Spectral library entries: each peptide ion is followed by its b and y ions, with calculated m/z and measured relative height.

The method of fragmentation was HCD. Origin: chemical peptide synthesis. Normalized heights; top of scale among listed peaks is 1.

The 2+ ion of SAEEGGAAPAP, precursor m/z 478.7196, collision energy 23
116.071	1.000 "y1"
159.076	0.071 "b2"
284.160	0.280 "y3"
355.198	0.087 "y4"
602.242	0.111 "b7"
673.279	0.326 "b8"
770.332	0.078 "b9"
841.369	0.400 "b10"

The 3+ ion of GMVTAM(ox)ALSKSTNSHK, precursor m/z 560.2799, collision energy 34
147.113	0.676 "y1"
189.069	0.384 "b2"
284.172	0.208 "y2"
288.138	0.070 "b3"
444.730	0.109 "y8 2+"
501.272	0.118 "y9 2+"
536.791	0.248 "y10 2+"
586.294	0.304 "y5"
610.309	0.224 "y11 2+"
645.827	0.487 "y12 2+"
673.326	0.544 "y6"
696.351	1.000 "y13 2+"
745.885	0.496 "y14 2+"
801.421	0.286 "y7"
888.453	0.648 "y8"
1001.537	0.371 "y9"
1072.575	0.227 "y10"

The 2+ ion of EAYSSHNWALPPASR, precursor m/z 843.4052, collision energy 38
175.119	0.275 "y1"
201.087	0.127 "b2"
364.150	0.032 "b3"
430.241	0.135 "y4"
527.294	1.000 "y5"
640.378	0.224 "y6"
675.273	0.038 "b6"
711.415	0.325 "y7"
789.316	0.041 "b7"
897.494	0.289 "y8"
1011.537	0.312 "y9"
1148.596	0.102 "y10"
1235.628	0.056 "y11"
1322.660	0.041 "y12"

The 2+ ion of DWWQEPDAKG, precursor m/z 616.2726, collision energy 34
204.134	0.279 "y2"
244.129	0.011 "y5 2+"
275.171	0.461 "y3"
302.114	0.789 "b2"
390.198	0.080 "y4"
465.719	0.034 "y8 2+"
487.251	1.000 "y5"
488.193	0.070 "b3"
616.294	0.301 "y6"
744.352	0.254 "y7"
930.432	0.460 "y8"

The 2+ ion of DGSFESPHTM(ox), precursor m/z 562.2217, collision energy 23
166.053	0.237 "y1"
173.056	0.125 "b2"
260.088	0.383 "b3"
267.101	0.050 "y2"
404.160	0.114 "y3"
407.156	0.137 "b4"
432.681	0.082 "y7 2+"
476.197	0.264 "y8 2+"
501.213	0.381 "y4"
536.199	0.220 "b5"
588.245	1.000 "y5"
623.231	0.101 "b6"
717.287	0.941 "y6"
864.356	0.458 "y7"
951.388	0.108 "y8"
1008.409	0.044 "y9"

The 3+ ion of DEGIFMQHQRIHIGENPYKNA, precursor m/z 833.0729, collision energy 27
204.098	0.393 "y2"
245.077	0.394 "b2"
302.098	1.000 "b3"
332.193	0.539 "y3"
415.182	0.220 "b4"
562.251	0.112 "b5"
592.309	0.235 "y5"
621.788	0.109 "b10 2+"
678.330	0.064 "b11 2+"
706.352	0.070 "y6"
746.859	0.443 "b12 2+"
770.405	0.202 "y13 2+"
803.401	0.491 "b13 2+"
831.912	0.213 "b14 2+"
838.934	0.177 "y14 2+"
892.416	0.116 "y8"
896.433	0.194 "b15 2+"
902.964	0.168 "y15 2+"
953.455	0.758 "b16 2+"
958.409	0.065 "b8"
968.484	0.189 "y16 2+"
1001.981	0.102 "b17 2+"
1005.500	0.086 "y9"
1042.018	0.529 "y17 2+"
1083.513	0.602 "b18 2+"
1127.071	0.153 "y19 2+"
1142.559	0.062 "y10"
1147.560	0.214 "b19 2+"

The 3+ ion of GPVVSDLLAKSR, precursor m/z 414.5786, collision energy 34
155.081	1.000 "b2"
175.119	0.110 "y1"
195.627	0.011 "y3 2+"
231.145	0.043 "y4 2+"
254.150	0.217 "b3"
262.151	0.156 "y2"
287.687	0.113 "y5 2+"
344.229	0.240 "y6 2+"
353.218	0.018 "b4"
390.246	0.275 "y3"
401.743	0.135 "y7 2+"
440.250	0.004 "b5"
445.259	0.594 "y8 2+"
461.283	0.931 "y4"
494.793	0.359 "y9 2+"
544.327	0.086 "y10 2+"
555.277	0.012 "b6"
574.367	0.549 "y5"
592.854	0.003 "y11 2+"
668.361	0.008 "b7"
687.451	0.212 "y6"
802.478	0.177 "y7"
889.510	0.499 "y8"
988.579	0.041 "y9"

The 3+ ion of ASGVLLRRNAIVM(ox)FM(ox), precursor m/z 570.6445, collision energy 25
159.076	0.067 "b2"
166.053	0.690 "y1"
216.098	0.009 "b3"
313.122	0.438 "y2"
315.166	0.012 "b4"
460.157	0.059 "y3"
484.293	0.009 "b9 2+"
519.812	0.016 "b10 2+"
559.225	0.018 "y4"
576.354	0.117 "b11 2+"
625.888	0.299 "b12 2+"
641.842	0.014 "y10 2+"
698.384	0.063 "y11 2+"
699.406	1.000 "b13 2+"
747.918	0.022 "y12 2+"
772.940	0.854 "b14 2+"
776.429	0.235 "y13 2+"
819.945	0.147 "y14 2+"